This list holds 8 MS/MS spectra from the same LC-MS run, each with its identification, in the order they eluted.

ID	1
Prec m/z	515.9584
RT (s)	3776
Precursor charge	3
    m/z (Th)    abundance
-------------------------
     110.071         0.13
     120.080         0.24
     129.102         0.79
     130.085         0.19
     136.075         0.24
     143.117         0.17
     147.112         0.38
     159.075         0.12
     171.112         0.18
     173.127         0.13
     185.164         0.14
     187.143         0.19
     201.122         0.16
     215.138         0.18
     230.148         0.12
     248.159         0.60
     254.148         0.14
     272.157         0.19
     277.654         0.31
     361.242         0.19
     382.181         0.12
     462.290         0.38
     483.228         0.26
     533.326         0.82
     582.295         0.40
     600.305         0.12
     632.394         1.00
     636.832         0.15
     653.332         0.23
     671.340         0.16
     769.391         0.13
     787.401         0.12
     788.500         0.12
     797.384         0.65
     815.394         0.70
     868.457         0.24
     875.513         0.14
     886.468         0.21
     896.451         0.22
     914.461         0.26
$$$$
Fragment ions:
y1+ +K 147.112
y2+ +T 248.159
y3+ +I 361.242
y4+ +T 462.290
y5+ +A 533.326
y6+ +V 632.394
y9+ +SGV 875.513
b6+ 600.305
b7+ +A 671.340
b9+ +SG 815.394
b10+ +V 914.461
y1-H2O+ 129.102
y1-NH3+ 130.085
y2-H2O+ 230.148
b4-H2O+ 382.181
b5-H2O+ 483.228
b6-H2O+ 582.295
b7-H2O+ 653.332
b9-H2O+ 797.384
b10-H2O+ 896.451
a2+ 159.075
a9+ 787.401
a10+ 886.468
int VA-CO 143.117
int VA 171.112
int TV-CO 173.127
int TI-CO 187.143
int TV 201.122
int TI 215.138
int TVA-H2O 254.148
int TVA 272.157
First choice: EGGRTVASGVVATITK, 0.99

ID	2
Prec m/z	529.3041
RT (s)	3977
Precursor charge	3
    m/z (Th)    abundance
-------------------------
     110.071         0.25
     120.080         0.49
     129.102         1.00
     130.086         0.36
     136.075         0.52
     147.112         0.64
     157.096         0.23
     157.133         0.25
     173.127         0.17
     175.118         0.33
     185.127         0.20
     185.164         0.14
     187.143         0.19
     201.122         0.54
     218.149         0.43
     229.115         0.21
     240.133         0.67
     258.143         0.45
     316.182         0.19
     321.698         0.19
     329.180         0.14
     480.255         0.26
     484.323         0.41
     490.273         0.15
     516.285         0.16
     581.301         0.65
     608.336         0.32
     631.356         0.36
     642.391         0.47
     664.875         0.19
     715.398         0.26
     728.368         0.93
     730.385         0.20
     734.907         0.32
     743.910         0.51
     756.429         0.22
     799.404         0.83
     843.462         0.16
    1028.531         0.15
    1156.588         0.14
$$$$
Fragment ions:
y1+ +K 147.112
y2+ +A 218.149
y10++ 608.336
y11++ +L 664.875
y12++ +T 715.398
y13++ +G 743.910
b2+ +VG 157.096
b3+ +T 258.143
y1-NH3+ 130.086
y2-NH3+ 201.122
y13-H2O++ 734.907
b3-H2O+ 240.133
a2+ 129.102
int IA-CO 157.133
int IA 185.127
First choice: VGTLTREQLEQIAK, 0.90

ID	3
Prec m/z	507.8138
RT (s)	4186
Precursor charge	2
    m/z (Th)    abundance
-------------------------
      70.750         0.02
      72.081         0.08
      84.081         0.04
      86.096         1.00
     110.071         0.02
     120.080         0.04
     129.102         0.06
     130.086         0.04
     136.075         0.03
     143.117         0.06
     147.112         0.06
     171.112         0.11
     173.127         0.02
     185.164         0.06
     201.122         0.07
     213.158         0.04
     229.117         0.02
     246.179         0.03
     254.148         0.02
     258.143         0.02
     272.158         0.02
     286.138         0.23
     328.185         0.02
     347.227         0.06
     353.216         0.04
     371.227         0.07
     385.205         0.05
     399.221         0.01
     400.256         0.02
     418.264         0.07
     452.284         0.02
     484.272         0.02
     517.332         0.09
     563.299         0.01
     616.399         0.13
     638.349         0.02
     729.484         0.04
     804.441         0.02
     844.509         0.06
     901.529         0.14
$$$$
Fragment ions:
y1+ +K 147.112
y2+ +V 246.179
y3+ +T 347.227
y4+ +A 418.264
y5+ +V 517.332
y6+ +V 616.399
y7+ +I 729.484
y8+ +D 844.509
y9+ +G 901.529
b2+ +IG 171.112
b3+ +D 286.138
b4+ +I 399.221
y1-H2O+ 129.102
y1-NH3+ 130.086
y4-H2O+ 400.256
a2+ 143.117
a3+ 258.143
a4+ 371.227
int TV-CO 173.127
int IV-CO 185.164
int TV 201.122
int IV 213.158
int DI 229.117
int VAT-H2O 254.148
int VAT 272.158
int DIV 328.185
int GDIV 385.205
imm(V) 72.081
imm(K-NH3) 84.081
imm(L/I) 86.096
First choice: IGDIVVATVK, 0.99

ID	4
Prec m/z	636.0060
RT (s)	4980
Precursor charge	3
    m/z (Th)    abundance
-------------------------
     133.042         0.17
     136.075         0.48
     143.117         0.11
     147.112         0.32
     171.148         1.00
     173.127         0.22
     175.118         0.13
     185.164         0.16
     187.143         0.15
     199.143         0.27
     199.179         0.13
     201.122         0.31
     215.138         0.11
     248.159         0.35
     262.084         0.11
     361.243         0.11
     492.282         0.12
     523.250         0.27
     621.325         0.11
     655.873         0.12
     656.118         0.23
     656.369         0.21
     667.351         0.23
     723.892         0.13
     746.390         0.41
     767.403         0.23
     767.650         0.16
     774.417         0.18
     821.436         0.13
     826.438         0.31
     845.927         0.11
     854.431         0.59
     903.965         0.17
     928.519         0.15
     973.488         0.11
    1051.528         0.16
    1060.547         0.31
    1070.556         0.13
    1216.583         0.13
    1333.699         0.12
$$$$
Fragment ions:
y1+ +K 147.112
y2+ +T 248.159
y3+ +L 361.243
y4+ +M 492.282
y5+ +E 621.325
y7+ +SI 821.436
y9+ +TE 1051.528
y12+ +GPK 1333.699
y12++ 667.351
y13++ +I 723.892
y14++ +T 774.417
y15++ +C[+57.0215] 854.431
y16++ +V 903.965
b2+ +VV 199.143
y15-NH3++ 845.927
a2+ 171.148
int SI-CO 173.127
int TI-CO 187.143
int SI 201.122
int TI 215.138
int C[+57.0215]T 262.084
imm(C(cam)) 133.042
First choice: VVC[+57.0215]TIGPKTESIEMLTK, 0.99

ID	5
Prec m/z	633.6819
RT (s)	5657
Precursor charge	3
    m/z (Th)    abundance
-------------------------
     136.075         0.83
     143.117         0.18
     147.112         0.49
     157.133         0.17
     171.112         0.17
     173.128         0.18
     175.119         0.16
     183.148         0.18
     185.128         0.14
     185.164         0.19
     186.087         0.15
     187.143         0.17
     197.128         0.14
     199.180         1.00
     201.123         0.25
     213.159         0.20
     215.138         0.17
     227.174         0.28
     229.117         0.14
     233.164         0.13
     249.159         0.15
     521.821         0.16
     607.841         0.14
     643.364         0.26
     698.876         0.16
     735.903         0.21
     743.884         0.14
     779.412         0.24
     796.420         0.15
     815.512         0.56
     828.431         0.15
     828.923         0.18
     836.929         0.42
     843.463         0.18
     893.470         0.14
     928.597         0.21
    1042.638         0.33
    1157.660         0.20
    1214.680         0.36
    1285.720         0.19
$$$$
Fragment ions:
y1+ +K 147.112
y8+ 815.512
y9+ +I 928.597
y10+ +N 1042.638
y10++ 521.821
y11+ +D 1157.660
y12+ +G 1214.680
y12++ 607.841
y13+ +A 1285.720
y13++ 643.364
y15++ +GQ 735.903
y16++ +S 779.412
y17++ +D 836.929
y18++ +L 893.470
b2+ +LL 227.174
y14-NH3++ 698.876
a2+ 199.180
int IG-CO 143.117
int AL-CO 157.133
int IG 171.112
int AL 185.128
int GQ 186.087
int LD-CO 201.123
int LD 229.117
First choice: LLDSGQAGDNIGALLRGTK, 0.99

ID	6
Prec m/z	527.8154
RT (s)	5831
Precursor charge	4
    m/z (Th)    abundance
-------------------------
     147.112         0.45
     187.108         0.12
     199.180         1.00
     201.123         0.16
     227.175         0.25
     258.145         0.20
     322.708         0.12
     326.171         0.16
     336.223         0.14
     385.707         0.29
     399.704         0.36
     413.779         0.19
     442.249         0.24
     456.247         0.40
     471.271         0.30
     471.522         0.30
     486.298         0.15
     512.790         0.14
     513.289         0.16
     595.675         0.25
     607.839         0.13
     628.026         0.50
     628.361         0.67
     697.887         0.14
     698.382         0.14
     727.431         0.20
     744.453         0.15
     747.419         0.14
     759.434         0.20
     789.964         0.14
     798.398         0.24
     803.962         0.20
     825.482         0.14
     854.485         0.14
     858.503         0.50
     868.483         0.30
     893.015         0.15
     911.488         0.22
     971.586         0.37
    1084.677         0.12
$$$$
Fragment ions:
y1+ +K 147.112
y5++ 322.708
y6+ +D 759.434
y7+ +V 858.503
y8+ +L 971.586
y8++ 486.298
y9+ +L 1084.677
y14++ 893.015
y14+++ 595.675
y15+++ +P 628.026
y15++++ 471.271
b2+ +IL 227.175
b8++ 512.790
y2-H2O+ 258.145
a2+ 199.180
int PHRYPF 798.398
y15++++ iso1 471.522
b8++ iso1 513.289
y15+++ iso1 628.361
First choice: ILPHRYPFLLVDRVIEK, 0.99

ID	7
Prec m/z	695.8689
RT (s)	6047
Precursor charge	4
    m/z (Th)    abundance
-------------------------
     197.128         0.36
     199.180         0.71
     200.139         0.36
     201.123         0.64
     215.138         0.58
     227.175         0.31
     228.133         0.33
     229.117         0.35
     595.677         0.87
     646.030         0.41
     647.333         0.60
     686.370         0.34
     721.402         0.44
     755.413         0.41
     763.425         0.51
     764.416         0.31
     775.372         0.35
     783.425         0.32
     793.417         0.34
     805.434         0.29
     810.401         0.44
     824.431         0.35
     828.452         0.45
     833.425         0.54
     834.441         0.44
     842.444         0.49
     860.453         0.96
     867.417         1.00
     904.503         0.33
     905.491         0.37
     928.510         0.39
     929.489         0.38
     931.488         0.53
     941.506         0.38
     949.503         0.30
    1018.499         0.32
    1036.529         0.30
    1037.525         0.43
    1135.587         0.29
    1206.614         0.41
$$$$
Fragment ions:
y6+ 647.333
y7+ +Y 810.401
y8+ +G 867.417
y10+ +GL 1037.525
b7+ 755.413
b8+ +S 842.444
b9+ +V 941.506
b8-H2O+ 824.431
int GLG 228.133
First choice: NTRQIAASVGTQLGAFGAGLGYGQSEVK, 0.90

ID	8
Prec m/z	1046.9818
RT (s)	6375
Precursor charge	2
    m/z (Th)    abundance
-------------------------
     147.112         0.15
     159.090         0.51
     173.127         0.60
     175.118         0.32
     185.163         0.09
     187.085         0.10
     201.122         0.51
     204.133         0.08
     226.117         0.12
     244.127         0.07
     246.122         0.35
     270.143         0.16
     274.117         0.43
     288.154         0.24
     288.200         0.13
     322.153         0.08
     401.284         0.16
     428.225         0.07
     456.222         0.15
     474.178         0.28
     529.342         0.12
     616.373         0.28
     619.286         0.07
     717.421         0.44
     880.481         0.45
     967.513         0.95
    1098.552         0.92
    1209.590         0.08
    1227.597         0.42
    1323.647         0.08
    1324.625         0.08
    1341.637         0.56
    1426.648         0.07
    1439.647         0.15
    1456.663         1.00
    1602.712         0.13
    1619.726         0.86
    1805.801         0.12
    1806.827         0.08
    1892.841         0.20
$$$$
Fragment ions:
y1+ +R 175.118
y2+ +I 288.200
y3+ +L 401.284
y4+ +Q 529.342
y9+ 1098.552
y10+ +E 1227.597
y11+ +N 1341.637
y12+ +D 1456.663
y13+ +Y 1619.726
y14+ +W 1805.801
y15+ +S 1892.841
b2+ +TV 201.122
b3+ +S 288.154
y10-H2O+ 1209.590
y12-NH3+ 1439.647
y13-NH3+ 1602.712
b3-H2O+ 270.143
b4-H2O+ 456.222
b5-H2O+ 619.286
a2+ 173.127
int SW-CO 246.122
int SW 274.117
imm(W) 159.090
First choice: TVSWYDNEM[+15.9949]SYTAQLIR, 0.99

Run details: The proteins underwent trypsin digestion. Instrument: Q Exactive Plus; fragmentation: HCD.